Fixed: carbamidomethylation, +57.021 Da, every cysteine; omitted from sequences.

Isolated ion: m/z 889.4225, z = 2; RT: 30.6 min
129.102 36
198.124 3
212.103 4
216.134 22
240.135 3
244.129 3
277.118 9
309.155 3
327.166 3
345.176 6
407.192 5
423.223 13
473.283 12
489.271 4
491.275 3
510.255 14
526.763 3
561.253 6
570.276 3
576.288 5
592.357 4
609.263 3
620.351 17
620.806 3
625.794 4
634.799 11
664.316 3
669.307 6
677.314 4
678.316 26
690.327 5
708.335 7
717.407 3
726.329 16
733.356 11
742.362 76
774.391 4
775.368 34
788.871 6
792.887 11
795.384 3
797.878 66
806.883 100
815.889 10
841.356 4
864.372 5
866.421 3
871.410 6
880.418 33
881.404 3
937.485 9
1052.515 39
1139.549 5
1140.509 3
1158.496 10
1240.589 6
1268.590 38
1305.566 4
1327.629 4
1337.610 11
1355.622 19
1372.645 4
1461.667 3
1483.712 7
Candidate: STKRFPGYDSESKEF
Confidence in the match: 0.99
Elemental formula: C79H116N20O27
Calculated monoisotopic mass: 1776.8319 Da
Cleavages seen: 12 of 14
Taxon: Homo sapiens
Measured neutral mass: 1776.830 Da
Ion assignments:
int SK-H2O	198.124
int SK	216.134
y_2-H2O	277.118
int ESK-H2O	327.166
int ESK	345.176
y_3	423.223
b_4	473.283
y_4	510.255
b_9^2+	526.763
b_10^2+	570.276
a_5	592.357
b_5	620.351
b_11-H2O^2+	625.794
b_11^2+	634.799
b_12-H2O^2+	669.307
b_12^2+	678.316
b_6	717.407
y_6	726.329
b_13-H2O^2+	733.356
b_13^2+	742.362
y_13^2+	795.384
b_14-H2O^2+	797.878
b_14^2+	806.883
y_7	841.356
prec-H2O^2+	880.418
b_8	937.485
b_9	1052.515
b_10	1139.549
y_10	1158.496
a_11	1240.589
b_11	1268.590
y_11	1305.566
a_12	1327.629
b_12-H2O	1337.610
b_12	1355.622
y_12	1461.667
b_13	1483.712

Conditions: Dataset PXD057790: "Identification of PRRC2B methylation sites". The analysed material came from Homo sapiens. Anti-HA immunoprecipitation from HEK 293T cells; S-trap digestion with chymotrypsin, reduction and alkylation, Oasis HLB cleanup; nanoAcquity nanoLC on Q Exactive Plus, DDA Top10; Proteome Discoverer search for arginine methylation. Recorded for this sample: strain: HEK 293T; extract: chymotrypsin digest. Proteolytic enzyme: chymotrypsin. MS/MS fragmentation: HCD.